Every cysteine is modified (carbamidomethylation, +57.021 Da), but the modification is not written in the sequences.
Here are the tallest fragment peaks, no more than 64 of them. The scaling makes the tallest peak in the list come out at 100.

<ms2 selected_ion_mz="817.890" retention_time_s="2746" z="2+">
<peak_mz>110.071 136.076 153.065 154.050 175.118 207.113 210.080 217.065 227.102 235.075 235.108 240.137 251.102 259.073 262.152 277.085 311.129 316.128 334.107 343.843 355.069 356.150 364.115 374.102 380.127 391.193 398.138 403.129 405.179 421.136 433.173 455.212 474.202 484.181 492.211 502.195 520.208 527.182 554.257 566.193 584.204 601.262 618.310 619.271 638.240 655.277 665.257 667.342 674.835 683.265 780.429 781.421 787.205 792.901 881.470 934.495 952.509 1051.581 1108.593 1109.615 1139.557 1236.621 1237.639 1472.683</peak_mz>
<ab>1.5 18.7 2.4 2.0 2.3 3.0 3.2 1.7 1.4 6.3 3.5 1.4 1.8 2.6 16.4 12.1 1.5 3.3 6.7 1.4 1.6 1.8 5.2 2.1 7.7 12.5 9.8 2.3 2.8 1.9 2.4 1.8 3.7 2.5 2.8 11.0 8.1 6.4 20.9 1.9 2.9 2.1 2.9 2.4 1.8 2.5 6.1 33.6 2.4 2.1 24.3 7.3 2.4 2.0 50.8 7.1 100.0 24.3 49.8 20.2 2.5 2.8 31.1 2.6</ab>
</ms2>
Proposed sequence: YSM(+15.99)EGVATILYESR
Probability correct: 99%
Next best: nothing close
Formula: C71H111N17O25S | Theoretical neutral mass: 1633.7658 Da | Bond coverage: 12 of 13 | Observed mass: 1633.765 Da | Order taken from the database: Y1-S2
Fragment annotation: 136.076 [imm. Y] | 175.118 [y1] | 217.065 [internal SM(+15.99)-H2O] | 235.075 [internal SM(+15.99)] | 251.102 [b2] | 259.073 [internal M(+15.99)E-H2O] | 262.152 [y2] | 277.085 [internal M(+15.99)E] | 334.107 [internal M(+15.99)EG] | 364.115 [internal SM(+15.99)E] | 380.127 [b3-H2O] | 391.193 [y3] | 398.138 [b3] | 421.136 [internal SM(+15.99)EG] | 433.173 [internal M(+15.99)EGV] | 520.208 [b5-CH4SO] | 527.182 [b4] | 554.257 [y4] | 566.193 [b5-H2O] | 584.204 [b5] | 619.271 [b6-CH4SO] | 655.277 [a6] | 665.257 [b6-H2O] | 667.342 [y5] | 683.265 [b6] | 780.429 [y6] | 881.470 [y7] | 934.495 [y8-H2O] | 952.509 [y8] | 1051.581 [y9] | 1108.593 [y10] | 1237.639 [y11]

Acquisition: organism=Homo sapiens. Digestion enzyme: trypsin. How were the ions fragmented? By HCD.